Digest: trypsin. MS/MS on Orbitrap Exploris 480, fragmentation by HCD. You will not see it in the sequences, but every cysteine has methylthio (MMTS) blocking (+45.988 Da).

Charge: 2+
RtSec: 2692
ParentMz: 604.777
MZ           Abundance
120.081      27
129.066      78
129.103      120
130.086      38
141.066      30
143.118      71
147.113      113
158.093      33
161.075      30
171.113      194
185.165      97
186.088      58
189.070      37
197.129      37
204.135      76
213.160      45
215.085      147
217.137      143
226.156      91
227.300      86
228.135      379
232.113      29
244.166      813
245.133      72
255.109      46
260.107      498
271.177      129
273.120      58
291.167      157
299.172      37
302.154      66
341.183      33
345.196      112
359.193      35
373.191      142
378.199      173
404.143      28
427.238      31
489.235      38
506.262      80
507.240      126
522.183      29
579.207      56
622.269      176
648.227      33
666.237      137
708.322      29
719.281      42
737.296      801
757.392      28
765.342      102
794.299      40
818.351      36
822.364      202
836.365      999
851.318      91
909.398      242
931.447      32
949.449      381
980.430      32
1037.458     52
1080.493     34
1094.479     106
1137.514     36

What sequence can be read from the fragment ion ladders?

The precursor's neutral mass is 1207.539 Da, given m/z 604.777 and charge 2+.

The y-ion series, read from the C-terminus, with a start of 19.018 (water plus a proton):
y1 147.113: +128.095 = K
y2 204.135: +57.022 = G
y3 291.167: +87.032 = S
y4 378.199: +87.032 = S
y5 507.240: +129.041 = E
y6 622.269: +115.029 = D
y7 737.296: +115.027 = D
y8 836.365: +99.069 = V
y9 949.449: +113.084 = L/I
y10 1080.493: +131.044 = M
y11 1137.514: +57.021 = G
Step from the final y ion to the whole peptide (MH+): 71.03 = A

The b series goes from the N-terminus, and its starting value is a proton (1.007):
b? 129.066: +128.059 = tentatively Q, or A + G, order unknown
b? 260.107: +131.041 = M
b? 373.191: +113.084 = L/I

Record: peptide AGMLVDDESSGK, matched; mass 1207.539 Da, calculated. The steps do not tell L from I, so the letters chosen there are not shown by the ladders.

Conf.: very strong, 99%
Fragment ions:
  129.066 b2
  129.103 y1-H2O
  130.086 y1-NH3
  147.113 y1
  161.075 int. GM-CO
  185.165 int. LV-CO
  189.070 int. GM
  204.135 y2
  213.160 int. LV
  217.137 int. ML-CO
  232.113 a3
  245.133 int. ML
  260.107 b3
  291.167 y3
  302.154 int. GML
  345.196 a4
  373.191 b4
  378.199 y4
  489.235 y5-H2O
  507.240 y5
  622.269 y6
  719.281 y7-H2O
  737.296 y7
  818.351 y8-H2O
  836.365 y8
  931.447 y9-H2O
  949.449 y9
  1080.493 y10
  1137.514 y11